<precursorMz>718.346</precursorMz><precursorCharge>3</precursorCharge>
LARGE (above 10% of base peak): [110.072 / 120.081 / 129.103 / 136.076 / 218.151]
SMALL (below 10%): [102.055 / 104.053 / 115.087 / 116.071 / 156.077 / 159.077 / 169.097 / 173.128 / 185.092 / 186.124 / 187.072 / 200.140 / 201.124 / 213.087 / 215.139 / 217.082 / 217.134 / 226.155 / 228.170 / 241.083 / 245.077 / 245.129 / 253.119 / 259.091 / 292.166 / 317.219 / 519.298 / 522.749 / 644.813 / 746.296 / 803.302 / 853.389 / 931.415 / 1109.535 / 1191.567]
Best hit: KAGDSDGDGKIGADEFAAMVKA [90%]
Mods: none
Backbone bonds with an ion: 8 of 21
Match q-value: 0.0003
Order not shown by the fragments: K1-A2, G3-D8, G9-K10, G12-A17, K21-A22
Ions assigned:
m/z 120.081: b3-H2O++
m/z 218.151: y2
m/z 201.124: y2-NH3
m/z 104.053: immonium M
m/z 102.055: immonium E
m/z 853.389: b18++
m/z 1109.535: y11
m/z 746.296: b8
m/z 931.415: b10
m/z 200.140: b2
m/z 317.219: y3
m/z 519.298: y5
m/z 522.749: b11++

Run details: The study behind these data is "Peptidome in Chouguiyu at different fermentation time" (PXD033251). Species: Siniperca chuatsi. The sample: material: fermented fish (Chouguiyu); treatment: spontaneous fermentation; time: 8 days fermentation; extract: peptide extract (0.01 M HCl, ethanol deproteinised). Protease treatment was omitted before the peptides were measured. Fragmentation by HCD; spectra measured on Q Exactive HF.